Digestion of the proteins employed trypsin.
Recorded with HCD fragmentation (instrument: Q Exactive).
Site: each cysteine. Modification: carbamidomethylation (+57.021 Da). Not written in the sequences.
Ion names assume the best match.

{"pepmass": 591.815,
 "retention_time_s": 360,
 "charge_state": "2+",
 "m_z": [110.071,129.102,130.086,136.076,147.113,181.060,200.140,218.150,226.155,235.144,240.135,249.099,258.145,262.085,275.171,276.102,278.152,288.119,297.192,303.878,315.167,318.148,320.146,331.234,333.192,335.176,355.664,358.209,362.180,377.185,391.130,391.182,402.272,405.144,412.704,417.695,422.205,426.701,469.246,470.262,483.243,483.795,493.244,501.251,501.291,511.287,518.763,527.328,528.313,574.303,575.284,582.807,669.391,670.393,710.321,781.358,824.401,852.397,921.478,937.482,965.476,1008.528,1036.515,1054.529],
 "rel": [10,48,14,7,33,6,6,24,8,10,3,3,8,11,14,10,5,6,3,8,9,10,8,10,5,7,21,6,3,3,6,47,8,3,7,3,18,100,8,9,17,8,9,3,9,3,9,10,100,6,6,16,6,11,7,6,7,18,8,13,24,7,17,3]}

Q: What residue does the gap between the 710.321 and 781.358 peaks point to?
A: The spacing comes out at 71.037. That corresponds to alanine (A), residue mass 71.037.

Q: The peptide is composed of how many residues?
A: It has 11 residues.

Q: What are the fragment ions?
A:
immonium H	110.071
y1-H2O	129.102
y1-NH3	130.086
y1	147.113
y2-H2O	200.140
y2	218.150
b5²⁺	320.146
y3	331.234
b6²⁺	355.664
b7²⁺	391.182
y4	402.272
b8-H2O²⁺	417.695
b8²⁺	426.701
b9²⁺	483.243
b10²⁺	518.763
prec-H2O²⁺	582.807
b6	710.321
b7	781.358
a8	824.401
b8	852.397
a9	937.482
b9	965.476
b10	1036.515

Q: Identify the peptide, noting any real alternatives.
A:
  ERESHAAALAK 0.90
  REESHAAALAK 0.05
The peaks leave doubt about the order of one residue pair.

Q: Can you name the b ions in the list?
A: b5, b6, b7, b8, b9 and b10.